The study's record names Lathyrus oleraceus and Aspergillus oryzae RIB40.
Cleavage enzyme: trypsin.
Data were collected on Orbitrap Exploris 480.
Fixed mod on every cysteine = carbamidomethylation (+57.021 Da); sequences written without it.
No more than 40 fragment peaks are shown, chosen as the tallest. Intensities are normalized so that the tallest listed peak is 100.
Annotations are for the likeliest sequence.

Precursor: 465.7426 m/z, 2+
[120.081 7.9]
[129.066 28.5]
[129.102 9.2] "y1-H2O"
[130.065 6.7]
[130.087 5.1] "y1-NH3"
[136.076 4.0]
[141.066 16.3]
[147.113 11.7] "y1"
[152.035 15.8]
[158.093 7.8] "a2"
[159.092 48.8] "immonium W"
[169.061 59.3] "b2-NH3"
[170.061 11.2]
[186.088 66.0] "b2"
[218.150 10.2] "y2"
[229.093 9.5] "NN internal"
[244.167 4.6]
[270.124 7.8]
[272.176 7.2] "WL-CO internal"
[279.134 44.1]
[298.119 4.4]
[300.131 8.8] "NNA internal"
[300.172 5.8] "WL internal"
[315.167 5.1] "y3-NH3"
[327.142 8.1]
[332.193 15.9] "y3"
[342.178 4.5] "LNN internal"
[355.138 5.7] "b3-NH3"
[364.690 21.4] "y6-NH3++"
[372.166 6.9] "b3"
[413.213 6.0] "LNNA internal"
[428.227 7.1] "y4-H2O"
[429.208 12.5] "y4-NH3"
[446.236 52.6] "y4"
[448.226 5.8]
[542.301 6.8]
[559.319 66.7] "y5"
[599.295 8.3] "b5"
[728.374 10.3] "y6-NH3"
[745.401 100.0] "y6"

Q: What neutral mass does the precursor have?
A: Applying (m/z − 1.00728) × 2 yields 929.471 Da.

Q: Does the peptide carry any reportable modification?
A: No modification to report.

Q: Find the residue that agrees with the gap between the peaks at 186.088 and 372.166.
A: The separation is 186.078, consistent with tryptophan (W) at residue mass 186.079.

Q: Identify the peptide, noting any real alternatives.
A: GQWLNNAK
Posterior probability: 0.99

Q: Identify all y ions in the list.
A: y1, y2, y3, y4, y5 and y6.

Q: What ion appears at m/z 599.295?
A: The signal at m/z 599.295 corresponds to b5, namely the first 5 residues (GQWLN), charge 1+.

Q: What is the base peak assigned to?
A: The ion y6 gives the peak at m/z 745.401; it corresponds to the last 6 residues (WLNNAK), charge 1+.

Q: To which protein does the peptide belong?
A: DNA, SC003 (AO090003000833, Q2UKF1, Aspergillus oryzae), residues 238 to 245.